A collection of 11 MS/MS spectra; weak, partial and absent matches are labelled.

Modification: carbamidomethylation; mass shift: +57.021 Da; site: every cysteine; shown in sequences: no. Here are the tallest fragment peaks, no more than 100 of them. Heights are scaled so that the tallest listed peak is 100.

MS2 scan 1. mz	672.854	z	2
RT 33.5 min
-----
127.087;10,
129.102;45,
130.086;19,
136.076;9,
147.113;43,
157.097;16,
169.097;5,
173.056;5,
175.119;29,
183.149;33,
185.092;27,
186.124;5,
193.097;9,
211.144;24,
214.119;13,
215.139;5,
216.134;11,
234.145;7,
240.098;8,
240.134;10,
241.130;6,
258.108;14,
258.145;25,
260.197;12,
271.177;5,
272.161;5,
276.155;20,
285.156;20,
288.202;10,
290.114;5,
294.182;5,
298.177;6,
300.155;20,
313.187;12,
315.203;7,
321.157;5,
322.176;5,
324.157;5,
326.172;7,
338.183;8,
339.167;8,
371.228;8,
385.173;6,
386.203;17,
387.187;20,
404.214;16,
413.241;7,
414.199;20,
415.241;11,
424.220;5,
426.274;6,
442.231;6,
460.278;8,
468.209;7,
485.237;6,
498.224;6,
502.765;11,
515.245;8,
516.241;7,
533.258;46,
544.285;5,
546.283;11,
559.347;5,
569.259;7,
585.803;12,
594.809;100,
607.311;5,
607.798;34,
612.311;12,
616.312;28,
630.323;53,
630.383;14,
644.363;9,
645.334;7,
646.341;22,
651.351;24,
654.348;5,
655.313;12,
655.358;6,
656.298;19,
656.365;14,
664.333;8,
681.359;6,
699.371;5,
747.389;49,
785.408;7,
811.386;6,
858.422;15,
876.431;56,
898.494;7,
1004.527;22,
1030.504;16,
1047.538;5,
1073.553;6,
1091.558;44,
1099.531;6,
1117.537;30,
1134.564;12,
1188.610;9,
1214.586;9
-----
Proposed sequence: [+43.0058]-LPSKETIEQEK
Posterior probability: 99%
Fragment assignments: 129.10 -> a(1), 130.09 -> y(1)-17, 147.11 -> y(1), 157.10 -> b(1), 185.09 -> internal-PS, 215.14 -> internal-TI, 216.13 -> internal-SK, 240.10 -> internal-EQ-18, 258.11 -> internal-EQ, 258.15 -> y(2)-18, 276.16 -> y(2), 313.19 -> a(3), 386.20 -> y(3)-18, 387.19 -> y(3)-17, 404.21 -> y(3), 442.23 -> internal-PSKE, 502.77 -> y(8)^2, 515.25 -> y(4)-18, 533.26 -> y(4), 546.28 -> y(9)^2, 585.80 -> y(10)-18^2, 594.81 -> y(10)^2, 646.34 -> y(5), 656.37 -> internal-PSKETI, 681.36 -> b(6)-18, 699.37 -> b(6), 747.39 -> y(6), 858.42 -> y(7)-18, 876.43 -> y(7), 1004.53 -> y(8), 1073.55 -> y(9)-18, 1091.56 -> y(9), 1188.61 -> y(10)

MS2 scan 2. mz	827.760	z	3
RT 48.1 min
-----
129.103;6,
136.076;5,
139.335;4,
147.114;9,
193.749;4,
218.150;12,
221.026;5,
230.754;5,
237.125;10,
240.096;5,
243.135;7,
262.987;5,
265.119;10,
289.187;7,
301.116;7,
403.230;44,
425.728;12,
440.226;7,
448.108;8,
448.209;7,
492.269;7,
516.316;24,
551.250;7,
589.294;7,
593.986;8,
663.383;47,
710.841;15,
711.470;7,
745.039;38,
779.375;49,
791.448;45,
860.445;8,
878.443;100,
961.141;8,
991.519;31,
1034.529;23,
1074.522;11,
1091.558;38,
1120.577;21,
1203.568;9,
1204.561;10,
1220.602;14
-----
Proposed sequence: VRLGEHN[+0.9840]IEVLEGNEQFINAAK
Posterior probability: 75%
Other contenders: VRLGEHNIEVLEGNEQFINAAK picked at isotope +1 15%
The extra dalton could be deamidation or an isotope peak.
Fragment assignments for the first candidate: 129.10 -> y(1)-18, 147.11 -> y(1), 218.15 -> y(2), 289.19 -> y(3), 301.12 -> internal-EGN, 403.23 -> y(4), 516.32 -> y(5), 663.38 -> y(6), 791.45 -> y(7), 1034.53 -> y(9), 1074.52 -> y(10)-17, 1091.56 -> y(10), 1203.57 -> y(11)-17, 1220.60 -> y(11)

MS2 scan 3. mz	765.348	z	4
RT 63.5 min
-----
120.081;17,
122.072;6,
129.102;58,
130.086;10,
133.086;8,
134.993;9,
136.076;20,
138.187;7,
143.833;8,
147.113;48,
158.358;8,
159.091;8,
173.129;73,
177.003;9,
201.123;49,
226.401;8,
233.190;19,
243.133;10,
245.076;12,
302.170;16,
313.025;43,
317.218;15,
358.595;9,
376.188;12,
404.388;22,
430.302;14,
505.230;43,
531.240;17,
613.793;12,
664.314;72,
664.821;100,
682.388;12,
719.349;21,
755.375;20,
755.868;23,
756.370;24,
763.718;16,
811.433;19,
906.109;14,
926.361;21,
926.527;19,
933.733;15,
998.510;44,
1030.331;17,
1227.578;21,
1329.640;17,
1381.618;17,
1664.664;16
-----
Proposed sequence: [+42.0106]-DITNEEYGEFYKSLTNDWEDHLAVK
Posterior probability: 90%
Fragment assignments: 120.08 -> imm F, 129.10 -> y(1)-18, 130.09 -> y(1)-17, 136.08 -> imm Y, 147.11 -> y(1), 159.09 -> imm W, 243.13 -> a(2), 302.17 -> internal-SLT, 317.22 -> y(3), 430.30 -> y(4), 613.79 -> y(10)^2, 664.31 -> y(11)^2, 664.82 -> y(11)^2 isotope, 682.39 -> y(6), 755.38 -> y(13)-18^2, 755.87 -> y(13)-17^2, 756.37 -> y(13)-17^2 isotope, 811.43 -> y(7)

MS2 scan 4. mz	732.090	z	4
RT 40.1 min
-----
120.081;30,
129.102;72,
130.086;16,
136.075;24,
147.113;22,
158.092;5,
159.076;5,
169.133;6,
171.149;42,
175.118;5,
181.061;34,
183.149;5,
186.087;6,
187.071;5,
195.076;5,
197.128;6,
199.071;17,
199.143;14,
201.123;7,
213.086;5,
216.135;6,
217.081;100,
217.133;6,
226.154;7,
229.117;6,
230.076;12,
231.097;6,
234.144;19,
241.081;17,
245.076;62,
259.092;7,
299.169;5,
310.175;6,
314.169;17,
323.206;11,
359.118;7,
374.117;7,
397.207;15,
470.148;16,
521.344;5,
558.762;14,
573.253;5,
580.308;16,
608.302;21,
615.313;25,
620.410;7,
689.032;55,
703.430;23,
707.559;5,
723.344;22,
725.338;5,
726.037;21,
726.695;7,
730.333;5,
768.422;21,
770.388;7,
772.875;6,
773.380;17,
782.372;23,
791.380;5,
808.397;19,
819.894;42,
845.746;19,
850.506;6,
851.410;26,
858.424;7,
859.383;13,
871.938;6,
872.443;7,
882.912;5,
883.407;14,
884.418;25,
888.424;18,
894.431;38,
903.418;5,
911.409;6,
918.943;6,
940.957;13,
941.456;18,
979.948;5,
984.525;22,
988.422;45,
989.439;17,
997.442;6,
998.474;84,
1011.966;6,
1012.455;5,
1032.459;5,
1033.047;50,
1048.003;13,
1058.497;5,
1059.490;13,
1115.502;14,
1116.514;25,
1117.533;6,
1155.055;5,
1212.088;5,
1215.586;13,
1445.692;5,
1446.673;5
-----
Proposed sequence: DEEENDEPPKVVVTEVKEEDAFYSK
Posterior probability: 99%
Fragment assignments: 120.08 -> imm F, 129.10 -> y(1)-18, 130.09 -> y(1)-17, 136.08 -> imm Y, 147.11 -> y(1), 159.08 -> internal-DA-28, 171.15 -> internal-VV-28, 187.07 -> internal-DA, 199.14 -> internal-VV, 201.12 -> internal-VT, 213.09 -> internal-TE-18, 216.14 -> y(2)-18, 217.08 -> a(2), 226.15 -> internal-PK, 229.12 -> internal-EV, 230.08 -> internal-ND, 231.10 -> internal-TE, 234.14 -> y(2), 241.08 -> internal-EE-18, 245.08 -> b(2), 259.09 -> internal-EE, 323.21 -> internal-PPK, 359.12 -> internal-END, 374.12 -> b(3), 397.21 -> y(3), 521.34 -> internal-PPKVV, 558.76 -> y(9)^2, 608.30 -> y(10)^2, 615.31 -> y(5), 620.41 -> internal-PPKVVV, 689.03 -> y(18)^3, 723.34 -> y(12)^2, 730.33 -> y(6), 770.39 -> y(20)^3, 772.88 -> y(13)^2, 782.37 -> b(14)-18^2, 808.40 -> y(21)^3, 851.41 -> y(22)^3, 859.38 -> y(7), 871.94 -> y(15)^2, 872.44 -> y(15)^2 isotope, 894.43 -> y(23)^3, 984.53 -> y(17)^2, 988.42 -> y(8), 1033.05 -> y(18)^2, 1116.51 -> y(9), 1212.09 -> y(21)^2, 1215.59 -> y(10), 1445.69 -> y(12)

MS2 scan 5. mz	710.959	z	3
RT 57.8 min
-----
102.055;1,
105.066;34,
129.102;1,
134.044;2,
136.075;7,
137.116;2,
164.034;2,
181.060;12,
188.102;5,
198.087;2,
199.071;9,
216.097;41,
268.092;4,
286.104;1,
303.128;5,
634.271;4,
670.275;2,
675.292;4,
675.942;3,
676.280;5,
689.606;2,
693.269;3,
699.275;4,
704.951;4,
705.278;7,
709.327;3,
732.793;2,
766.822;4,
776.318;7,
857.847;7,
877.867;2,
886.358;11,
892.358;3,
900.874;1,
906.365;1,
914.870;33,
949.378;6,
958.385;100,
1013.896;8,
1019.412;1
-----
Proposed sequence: SQSGGYSDRSSGGSYRDSYD
Posterior probability: 90%
Fragment assignments: 134.04 -> y(1), 136.08 -> imm Y, 188.10 -> a(2), 198.09 -> b(2)-18, 199.07 -> b(2)-17, 216.10 -> b(2), 286.10 -> b(3)-17, 303.13 -> b(3), 675.29 -> y(12)^2, 704.95 -> prec-18^3, 705.28 -> prec-17^3, 776.32 -> y(14)^2, 857.85 -> y(15)^2, 886.36 -> y(16)^2, 906.37 -> y(17)-17^2, 914.87 -> y(17)^2, 949.38 -> y(18)-18^2, 958.39 -> y(18)^2, 1013.90 -> y(19)-17^2, 1019.41 -> y(9)

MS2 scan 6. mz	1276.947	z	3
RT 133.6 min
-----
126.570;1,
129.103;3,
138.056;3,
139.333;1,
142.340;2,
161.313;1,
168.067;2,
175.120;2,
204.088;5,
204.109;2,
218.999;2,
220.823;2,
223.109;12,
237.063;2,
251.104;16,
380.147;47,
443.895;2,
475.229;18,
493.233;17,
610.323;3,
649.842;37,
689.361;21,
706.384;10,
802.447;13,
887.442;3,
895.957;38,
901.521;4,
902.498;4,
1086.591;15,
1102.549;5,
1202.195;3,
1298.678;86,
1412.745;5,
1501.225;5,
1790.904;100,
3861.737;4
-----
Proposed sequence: [+42.0106]-ALDFEQEMATAASSSSLEKSYELPDGQVITIGNER
Posterior probability: 90%
Fragment assignments: 175.12 -> y(1), 223.11 -> internal-SY-28, 251.10 -> internal-SY, 380.15 -> internal-SYE, 475.23 -> y(4), 493.23 -> internal-SYEL, 610.32 -> internal-PDGQVI, 649.84 -> y(12)^2, 689.36 -> y(6), 706.38 -> y(13)^2, 802.45 -> y(7), 887.44 -> y(16)-17^2, 895.96 -> y(16)^2, 901.52 -> y(8), 1086.59 -> y(10), 1298.68 -> y(12), 1790.90 -> y(16)

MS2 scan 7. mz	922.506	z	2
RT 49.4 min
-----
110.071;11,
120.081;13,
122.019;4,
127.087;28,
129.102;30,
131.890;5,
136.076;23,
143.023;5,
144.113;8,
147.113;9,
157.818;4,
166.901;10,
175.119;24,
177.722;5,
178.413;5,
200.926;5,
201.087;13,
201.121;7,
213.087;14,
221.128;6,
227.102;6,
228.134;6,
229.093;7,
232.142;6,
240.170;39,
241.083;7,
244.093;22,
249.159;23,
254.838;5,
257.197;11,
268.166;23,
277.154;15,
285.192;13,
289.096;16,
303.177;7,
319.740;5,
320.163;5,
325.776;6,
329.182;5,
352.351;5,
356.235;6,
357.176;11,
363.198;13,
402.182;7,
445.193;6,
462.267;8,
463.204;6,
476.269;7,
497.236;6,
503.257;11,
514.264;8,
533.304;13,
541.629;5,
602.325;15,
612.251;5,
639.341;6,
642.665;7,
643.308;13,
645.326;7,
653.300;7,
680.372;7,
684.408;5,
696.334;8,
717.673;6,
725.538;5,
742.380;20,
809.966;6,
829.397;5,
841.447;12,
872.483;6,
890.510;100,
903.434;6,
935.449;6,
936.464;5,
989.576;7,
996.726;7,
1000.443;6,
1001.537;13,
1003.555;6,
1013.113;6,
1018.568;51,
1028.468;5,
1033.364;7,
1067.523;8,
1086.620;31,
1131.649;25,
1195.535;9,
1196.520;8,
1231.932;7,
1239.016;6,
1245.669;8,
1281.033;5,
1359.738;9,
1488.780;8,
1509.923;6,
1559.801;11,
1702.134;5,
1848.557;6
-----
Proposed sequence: [+43.0058]-KLAENNIQPIFAVTSR
Posterior probability: 99%
Fragment assignments: 120.08 -> imm F, 144.11 -> a(1), 175.12 -> y(1), 257.20 -> a(2), 268.17 -> b(2)-17, 285.19 -> b(2), 363.20 -> y(3), 462.27 -> y(4), 533.30 -> y(5), 680.37 -> y(6), 696.33 -> b(6)-17, 890.51 -> y(8), 1001.54 -> y(9)-17, 1018.57 -> y(9), 1131.65 -> y(10), 1359.74 -> y(12), 1488.78 -> y(13)

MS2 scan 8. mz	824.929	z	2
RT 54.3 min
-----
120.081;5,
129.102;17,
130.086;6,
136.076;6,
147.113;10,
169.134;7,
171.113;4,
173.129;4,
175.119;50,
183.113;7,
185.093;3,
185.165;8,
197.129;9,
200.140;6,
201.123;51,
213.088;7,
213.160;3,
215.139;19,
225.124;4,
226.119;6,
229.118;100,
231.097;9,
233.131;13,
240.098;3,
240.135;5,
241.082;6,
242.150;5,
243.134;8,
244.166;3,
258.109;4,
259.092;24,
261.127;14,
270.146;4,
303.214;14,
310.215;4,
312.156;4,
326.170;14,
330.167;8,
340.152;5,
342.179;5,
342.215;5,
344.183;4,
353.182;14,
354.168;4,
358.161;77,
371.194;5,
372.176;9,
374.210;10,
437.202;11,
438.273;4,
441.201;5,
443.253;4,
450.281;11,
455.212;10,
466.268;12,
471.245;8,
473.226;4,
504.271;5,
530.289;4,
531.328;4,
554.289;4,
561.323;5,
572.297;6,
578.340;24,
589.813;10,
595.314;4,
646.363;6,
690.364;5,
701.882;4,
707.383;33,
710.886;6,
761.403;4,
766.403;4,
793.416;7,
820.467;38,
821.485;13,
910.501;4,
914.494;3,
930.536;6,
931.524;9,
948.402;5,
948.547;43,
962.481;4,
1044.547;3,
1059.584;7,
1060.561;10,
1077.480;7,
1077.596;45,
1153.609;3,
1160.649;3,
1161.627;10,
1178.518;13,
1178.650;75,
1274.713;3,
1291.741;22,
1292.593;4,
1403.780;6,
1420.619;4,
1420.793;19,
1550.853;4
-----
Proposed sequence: VEELTEQLEQFKR
Posterior probability: 99%
Fragment assignments: 120.08 -> imm F, 175.12 -> y(1), 197.13 -> internal-LT-18, 201.12 -> a(2), 213.09 -> internal-TE-18, 215.14 -> internal-LT, 225.12 -> internal-EL-18, 229.12 -> b(2), 231.10 -> internal-TE, 240.10 -> internal-EQ-18, 241.08 -> internal-EE-18, 242.15 -> internal-QL, 243.13 -> internal-EL, 258.11 -> internal-EQ, 259.09 -> internal-EE, 303.21 -> y(2), 326.17 -> internal-ELT-18, 330.17 -> a(3), 340.15 -> b(3)-18, 344.18 -> internal-ELT, 353.18 -> internal-EQL-18, 354.17 -> internal-EEL-18, 358.16 -> b(3), 371.19 -> internal-EQL, 372.18 -> internal-EEL, 443.25 -> a(4), 450.28 -> y(3), 471.25 -> b(4), 473.23 -> internal-EELT, 572.30 -> b(5), 578.34 -> y(4), 589.81 -> y(9)^2, 707.38 -> y(5), 820.47 -> y(6)

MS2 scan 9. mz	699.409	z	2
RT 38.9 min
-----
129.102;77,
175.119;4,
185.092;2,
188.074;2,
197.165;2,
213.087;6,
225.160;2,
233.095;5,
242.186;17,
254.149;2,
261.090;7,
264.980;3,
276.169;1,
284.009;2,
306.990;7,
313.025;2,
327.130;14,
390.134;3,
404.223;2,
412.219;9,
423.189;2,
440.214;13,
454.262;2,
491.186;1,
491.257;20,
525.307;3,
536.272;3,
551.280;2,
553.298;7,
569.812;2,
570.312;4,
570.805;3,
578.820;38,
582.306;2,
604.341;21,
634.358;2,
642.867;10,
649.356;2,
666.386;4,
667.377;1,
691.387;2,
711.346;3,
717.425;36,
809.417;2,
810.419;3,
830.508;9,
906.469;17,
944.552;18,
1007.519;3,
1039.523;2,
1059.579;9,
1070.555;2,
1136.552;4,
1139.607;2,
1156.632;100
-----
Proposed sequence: LKPDNILISQTR
Posterior probability: 99%
Fragment assignments: 175.12 -> y(1), 185.09 -> internal-PD-28, 213.09 -> internal-PD, 225.16 -> b(2)-17, 242.19 -> b(2), 276.17 -> y(2), 327.13 -> internal-PDN, 404.22 -> y(3), 440.21 -> internal-PDNI, 454.26 -> b(4), 491.26 -> y(4), 551.28 -> b(5)-17, 553.30 -> internal-PDNIL, 569.81 -> y(10)-18^2, 570.31 -> y(10)-17^2, 578.82 -> y(10)^2, 604.34 -> y(5), 634.36 -> y(11)-17^2, 642.87 -> y(11)^2, 666.39 -> internal-PDNILI, 717.43 -> y(6), 830.51 -> y(7), 944.55 -> y(8), 1059.58 -> y(9), 1139.61 -> y(10)-17, 1156.63 -> y(10)

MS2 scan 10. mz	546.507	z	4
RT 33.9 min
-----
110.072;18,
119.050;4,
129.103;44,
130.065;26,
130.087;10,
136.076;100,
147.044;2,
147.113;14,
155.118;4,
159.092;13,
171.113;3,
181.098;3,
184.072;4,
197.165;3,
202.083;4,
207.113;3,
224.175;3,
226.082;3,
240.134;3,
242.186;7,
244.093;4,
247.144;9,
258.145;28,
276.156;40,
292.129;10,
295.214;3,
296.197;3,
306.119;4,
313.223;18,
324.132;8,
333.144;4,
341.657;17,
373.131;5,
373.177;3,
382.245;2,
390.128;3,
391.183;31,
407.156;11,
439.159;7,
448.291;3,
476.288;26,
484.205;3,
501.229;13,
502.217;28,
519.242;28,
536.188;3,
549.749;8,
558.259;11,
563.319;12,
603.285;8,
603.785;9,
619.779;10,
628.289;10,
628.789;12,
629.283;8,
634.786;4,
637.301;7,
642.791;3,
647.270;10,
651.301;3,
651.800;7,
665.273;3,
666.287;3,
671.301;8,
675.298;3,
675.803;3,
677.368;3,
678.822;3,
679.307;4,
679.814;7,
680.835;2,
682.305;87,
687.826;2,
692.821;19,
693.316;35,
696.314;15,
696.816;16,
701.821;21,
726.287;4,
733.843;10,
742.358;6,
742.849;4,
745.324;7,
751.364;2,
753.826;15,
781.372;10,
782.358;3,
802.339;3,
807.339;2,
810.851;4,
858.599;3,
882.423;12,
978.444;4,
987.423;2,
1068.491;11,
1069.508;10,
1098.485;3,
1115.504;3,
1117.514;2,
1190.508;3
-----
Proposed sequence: KLAYSNDGEHWTVYQDEK
Posterior probability: 99%
Fragment assignments: 110.07 -> imm H, 129.10 -> y(1)-18, 130.07 -> y(2)-17^2, 130.09 -> y(1)-17, 136.08 -> imm Y, 147.11 -> y(1), 159.09 -> imm W, 184.07 -> internal-SN-18, 202.08 -> internal-SN, 224.18 -> b(2)-18, 242.19 -> b(2), 244.09 -> internal-QD, 258.15 -> y(2)-18, 276.16 -> y(2), 292.13 -> internal-YQ, 295.21 -> b(3)-18, 296.20 -> b(3)-17, 306.12 -> internal-GEH-18, 313.22 -> b(3), 324.13 -> internal-GEH, 333.14 -> y(5)-17^2, 341.66 -> y(5)^2, 373.18 -> y(3)-18, 391.18 -> y(3), 407.16 -> internal-YQD, 439.16 -> internal-DGEH, 448.29 -> a(4), 476.29 -> b(4), 501.23 -> y(4)-18, 502.22 -> y(4)-17, 519.24 -> y(4), 549.75 -> b(10)-17^2, 558.26 -> b(10)^2, 563.32 -> b(5), 603.29 -> y(9)^2, 603.79 -> y(9)^2 isotope, 642.79 -> b(11)-17^2, 651.30 -> b(11)^2, 665.27 -> y(5)-17, 677.37 -> b(6), 682.31 -> y(5), 692.82 -> b(12)-18^2, 693.32 -> b(12)-17^2, 696.31 -> y(11)^2, 696.82 -> y(11)^2 isotope, 701.82 -> b(12)^2, 742.36 -> b(13)-18^2, 742.85 -> b(13)-17^2, 745.32 -> y(12)-17^2, 751.36 -> b(13)^2, 753.83 -> y(12)^2, 781.37 -> y(6), 802.34 -> y(13)-17^2, 810.85 -> y(13)^2, 882.42 -> y(7), 978.44 -> b(9), 1068.49 -> y(8), 1098.49 -> b(10)-17, 1115.50 -> b(10)

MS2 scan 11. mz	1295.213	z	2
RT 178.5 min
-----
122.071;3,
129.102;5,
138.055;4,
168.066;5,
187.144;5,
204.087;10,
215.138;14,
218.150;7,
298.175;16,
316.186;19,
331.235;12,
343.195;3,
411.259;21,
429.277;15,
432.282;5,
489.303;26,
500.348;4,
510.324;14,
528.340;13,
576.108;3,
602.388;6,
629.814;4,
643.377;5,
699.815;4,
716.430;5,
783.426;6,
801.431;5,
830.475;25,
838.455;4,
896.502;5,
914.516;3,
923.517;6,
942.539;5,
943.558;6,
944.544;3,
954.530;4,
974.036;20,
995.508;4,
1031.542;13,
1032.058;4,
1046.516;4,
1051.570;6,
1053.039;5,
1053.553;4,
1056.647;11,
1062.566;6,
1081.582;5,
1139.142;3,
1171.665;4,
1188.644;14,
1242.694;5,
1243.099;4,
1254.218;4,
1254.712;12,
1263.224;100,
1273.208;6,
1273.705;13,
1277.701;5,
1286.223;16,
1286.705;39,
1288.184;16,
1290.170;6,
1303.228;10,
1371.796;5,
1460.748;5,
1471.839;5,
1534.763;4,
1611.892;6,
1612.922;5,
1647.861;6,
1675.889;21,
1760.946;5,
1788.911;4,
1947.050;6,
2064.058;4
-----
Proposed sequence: TLTIVDTGIGM[+15.9949]TKADLINNLGTIAK
Posterior probability: 50%
Other contenders: TLTLVDTGIGM[+15.9949]TKADLINNLGTIAK 50%
I/L variants: identical fragment masses.
Fragment assignments for the first candidate: 129.10 -> y(1)-18, 187.14 -> a(2), 215.14 -> b(2), 218.15 -> y(2), 298.18 -> b(3)-18, 316.19 -> b(3), 331.24 -> y(3), 343.20 -> internal-GTIA, 411.26 -> b(4)-18, 429.28 -> b(4), 432.28 -> y(4), 489.30 -> y(5), 510.32 -> b(5)-18, 528.34 -> b(5), 602.39 -> y(6), 643.38 -> b(6), 716.43 -> y(7), 783.43 -> b(8)-18, 801.43 -> b(8), 830.48 -> y(8), 838.46 -> y(16)^2, 896.50 -> b(9)-18, 914.52 -> b(9), 923.52 -> y(18)^2, 943.56 -> y(9), 974.04 -> y(19)^2, 1031.54 -> y(20)^2, 1056.65 -> y(10), 1171.67 -> y(11), 1242.69 -> y(12), 1286.22 -> prec-18^2, 1286.71 -> prec-17^2, 1471.84 -> y(14), 1675.89 -> y(16), 1947.05 -> y(19)

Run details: Sample species: Homo sapiens. Method used for fragmentation: HCD.